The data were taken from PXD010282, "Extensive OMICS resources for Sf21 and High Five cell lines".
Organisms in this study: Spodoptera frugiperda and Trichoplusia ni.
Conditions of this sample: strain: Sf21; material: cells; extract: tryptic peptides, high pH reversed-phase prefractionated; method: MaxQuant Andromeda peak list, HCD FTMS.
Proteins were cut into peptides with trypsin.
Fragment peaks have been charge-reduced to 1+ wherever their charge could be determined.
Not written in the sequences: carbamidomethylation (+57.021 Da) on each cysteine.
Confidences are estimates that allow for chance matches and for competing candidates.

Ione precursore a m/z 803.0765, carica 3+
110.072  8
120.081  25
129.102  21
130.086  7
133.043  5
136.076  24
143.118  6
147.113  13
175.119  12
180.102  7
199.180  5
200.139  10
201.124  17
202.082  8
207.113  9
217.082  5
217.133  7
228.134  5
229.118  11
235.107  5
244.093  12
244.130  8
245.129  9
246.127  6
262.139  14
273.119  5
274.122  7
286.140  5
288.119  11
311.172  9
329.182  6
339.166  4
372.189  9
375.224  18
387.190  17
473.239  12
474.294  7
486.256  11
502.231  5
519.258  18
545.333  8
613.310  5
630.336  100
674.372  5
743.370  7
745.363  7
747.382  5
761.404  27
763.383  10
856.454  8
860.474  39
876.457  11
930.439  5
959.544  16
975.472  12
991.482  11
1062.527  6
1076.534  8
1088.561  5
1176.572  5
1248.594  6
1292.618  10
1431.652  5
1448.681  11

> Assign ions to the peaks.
[(120.08, "immonium F"), (129.10, "y1-H2O"), (130.09, "y1-NH3"), (147.11, "y1"), (244.13, "b2"), (262.14, "y2"), (273.12, "internal ANS"), (288.12, "internal SEA"), (372.19, "b3"), (375.22, "y3"), (387.19, "internal VSEA"), (473.24, "internal PFLD"), (474.29, "y4"), (502.23, "b4-NH3"), (519.26, "b4"), (545.33, "y5"), (674.37, "y6"), (745.36, "b6-H2O"), (761.40, "y7"), (763.38, "b6"), (860.47, "y8"), (876.46, "b7"), (959.54, "y9"), (991.48, "b8"), (1062.53, "b9"), (1176.57, "b10"), (1431.65, "b13-NH3"), (1448.68, "b13")]

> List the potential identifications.
* KDQFPFLDANSNAVVSEAVIDK (confidence 0.99)

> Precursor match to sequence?
The error is +0.4 ppm, given a calculated m/z of 803.0762.